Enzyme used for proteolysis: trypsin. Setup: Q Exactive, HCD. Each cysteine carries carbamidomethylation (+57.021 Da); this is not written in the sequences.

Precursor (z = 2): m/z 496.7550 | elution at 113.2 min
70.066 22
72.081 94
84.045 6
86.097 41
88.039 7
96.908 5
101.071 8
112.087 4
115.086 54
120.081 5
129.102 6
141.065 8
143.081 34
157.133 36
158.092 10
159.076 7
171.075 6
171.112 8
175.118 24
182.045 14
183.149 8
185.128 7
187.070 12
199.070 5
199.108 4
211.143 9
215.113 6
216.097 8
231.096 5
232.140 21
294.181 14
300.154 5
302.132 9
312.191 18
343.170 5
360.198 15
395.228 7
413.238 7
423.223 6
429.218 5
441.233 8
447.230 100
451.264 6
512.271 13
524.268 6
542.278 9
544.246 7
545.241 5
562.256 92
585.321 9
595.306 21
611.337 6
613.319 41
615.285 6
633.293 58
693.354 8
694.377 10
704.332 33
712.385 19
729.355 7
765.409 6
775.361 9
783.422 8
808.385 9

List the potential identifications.
AIDFEIER (highly likely, 95%)

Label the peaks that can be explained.
175.118 [y1]; 693.354 [y5]; 808.385 [y6]; 185.128 [b2]; 300.154 [b3]; 447.230 [b4]; 158.092 [y1-NH3]; 429.218 [b4-H2O]; 157.133 [a2]; 84.045 [immonium E-H2O]; 86.097 [immonium L/I]; 88.039 [immonium D]; 112.087 [immonium R-NH3]; 120.081 [immonium F]
Further peaks fit a co-eluting peptide: TPLTEAVAAADSQGR/3 at m/z 496.25, with 199.108 [b2]; 232.140 [y2]; 312.191 [b3]; 360.198 [y3]; 413.238 [b4]; 542.278 [b5]; 562.256 [y5]; 613.319 [b6]; 633.293 [y6]; 704.332 [y7]; 712.385 [b7]; 783.422 [b8]